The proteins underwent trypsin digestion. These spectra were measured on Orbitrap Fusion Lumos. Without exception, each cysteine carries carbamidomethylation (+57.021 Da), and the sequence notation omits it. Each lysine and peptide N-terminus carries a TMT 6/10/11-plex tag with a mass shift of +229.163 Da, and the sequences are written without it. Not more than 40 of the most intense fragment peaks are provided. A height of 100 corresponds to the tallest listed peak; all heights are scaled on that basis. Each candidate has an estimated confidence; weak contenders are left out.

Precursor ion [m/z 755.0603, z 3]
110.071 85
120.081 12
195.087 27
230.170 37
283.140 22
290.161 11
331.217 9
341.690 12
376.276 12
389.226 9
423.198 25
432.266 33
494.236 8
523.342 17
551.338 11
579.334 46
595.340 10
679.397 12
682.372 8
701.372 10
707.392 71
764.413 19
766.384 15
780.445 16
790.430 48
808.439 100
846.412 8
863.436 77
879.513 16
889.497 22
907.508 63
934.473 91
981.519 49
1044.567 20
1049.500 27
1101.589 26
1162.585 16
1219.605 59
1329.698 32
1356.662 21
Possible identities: {"TTFQTVHGLDAPGQFSTAR": "secure"}
PTMs: only the fixed ones
Molecular formula: C97[13C]4H156N27[15N]O31
Calculated monoisotopic mass: 2262.1596 Da
Bonds covered: 12 of 18
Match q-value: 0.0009
Neutral mass: 2262.159 Da
Residues whose order the peaks leave open: G13-R19
Ion assignments:
110.071: imm(H)
120.081: imm(F)
195.087: int HG
230.170: tag ion
283.140: int PGQ
331.217: b1
423.198: int HGLD
432.266: b2
551.338: a3
579.334: b3
679.397: a4
707.392: b4
766.384: y7
780.445: a5
790.430: b5-H2O
808.439: b5
846.412: y8-NH3
863.436: y8
879.513: a6
889.497: b6-H2O
907.508: b6
934.473: y9
1044.567: b7
1049.500: y10
1101.589: b8
1162.585: y11
1219.605: y12
1329.698: b10
1356.662: y13